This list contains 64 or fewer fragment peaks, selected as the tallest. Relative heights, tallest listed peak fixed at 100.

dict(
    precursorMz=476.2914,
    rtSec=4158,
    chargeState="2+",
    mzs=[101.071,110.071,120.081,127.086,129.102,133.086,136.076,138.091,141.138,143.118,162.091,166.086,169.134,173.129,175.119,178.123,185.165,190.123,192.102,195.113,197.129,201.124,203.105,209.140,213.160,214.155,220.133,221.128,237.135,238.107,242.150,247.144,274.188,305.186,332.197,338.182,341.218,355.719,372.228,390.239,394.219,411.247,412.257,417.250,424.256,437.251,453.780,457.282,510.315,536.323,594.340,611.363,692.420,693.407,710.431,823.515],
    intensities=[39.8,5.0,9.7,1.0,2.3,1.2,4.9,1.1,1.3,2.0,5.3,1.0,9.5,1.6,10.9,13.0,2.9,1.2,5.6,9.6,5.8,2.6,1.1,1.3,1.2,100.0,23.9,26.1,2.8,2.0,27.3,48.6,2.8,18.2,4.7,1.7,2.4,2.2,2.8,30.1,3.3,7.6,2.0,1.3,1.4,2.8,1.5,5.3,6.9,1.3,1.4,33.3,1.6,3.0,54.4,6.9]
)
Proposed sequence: (+57.02)-ALVTVHVR
How sure: moderate
Not ruled out: n/a
Fragment ions: 101.071 a1, 110.071 imm H, 173.129 int VT-CO, 175.119 y1, 185.165 int LV-CO, 201.124 int VT, 209.140 int VH-CO, 213.160 int LV, 214.155 a2, 237.135 int VH, 242.150 b2, 274.188 y2, 338.182 int TVH, 341.218 b3, 355.719 y6++, 394.219 y3-NH3, 411.247 y3, 412.257 y7++, 424.256 b4-H2O, 437.251 int VTVH, 510.315 y4, 594.340 y5-NH3, 611.363 y5, 692.420 y6-H2O, 693.407 y6-NH3, 710.431 y6, 823.515 y7

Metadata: The analysed material came from Homo sapiens. Conditions of this sample: material: skin stratum corneum (tape strip); clinical group: normal skin. Digest: trypsin. Acquisition details: instrument Q Exactive, fragmentation HCD.